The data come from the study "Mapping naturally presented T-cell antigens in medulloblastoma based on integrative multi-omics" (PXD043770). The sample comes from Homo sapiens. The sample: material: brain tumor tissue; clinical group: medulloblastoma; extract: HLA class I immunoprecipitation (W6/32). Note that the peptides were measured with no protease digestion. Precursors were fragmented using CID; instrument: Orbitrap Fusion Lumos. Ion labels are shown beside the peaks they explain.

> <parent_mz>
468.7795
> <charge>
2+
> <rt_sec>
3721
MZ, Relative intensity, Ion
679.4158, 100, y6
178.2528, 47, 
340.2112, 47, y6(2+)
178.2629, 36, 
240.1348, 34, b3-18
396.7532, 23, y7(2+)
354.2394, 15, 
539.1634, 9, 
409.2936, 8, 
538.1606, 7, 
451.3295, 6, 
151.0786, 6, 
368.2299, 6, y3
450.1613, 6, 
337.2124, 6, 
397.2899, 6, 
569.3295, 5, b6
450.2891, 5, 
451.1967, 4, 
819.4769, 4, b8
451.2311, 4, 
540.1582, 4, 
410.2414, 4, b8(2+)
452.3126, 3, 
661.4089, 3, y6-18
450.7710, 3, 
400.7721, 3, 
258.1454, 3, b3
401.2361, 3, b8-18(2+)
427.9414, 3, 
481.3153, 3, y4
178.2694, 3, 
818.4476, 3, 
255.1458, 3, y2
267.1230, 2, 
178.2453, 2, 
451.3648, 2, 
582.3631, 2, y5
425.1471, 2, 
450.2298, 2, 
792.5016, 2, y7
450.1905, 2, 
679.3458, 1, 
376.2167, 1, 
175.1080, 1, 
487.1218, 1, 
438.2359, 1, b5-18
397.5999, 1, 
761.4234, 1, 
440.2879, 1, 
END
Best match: GSLPTILHV [0.99]
Formula: C43H73N11O12 | Calculated monoisotopic mass: 935.5440 Da | Precursor mass error: +0.5 ppm | Bond coverage: 7 of 8 | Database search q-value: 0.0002 | Protein: Dedicator of cytokinesis protein 4 (DOCK4, Q8N1I0) | Residues: 792-800 | Taxon: Homo sapiens | Precursor neutral mass: 935.544 Da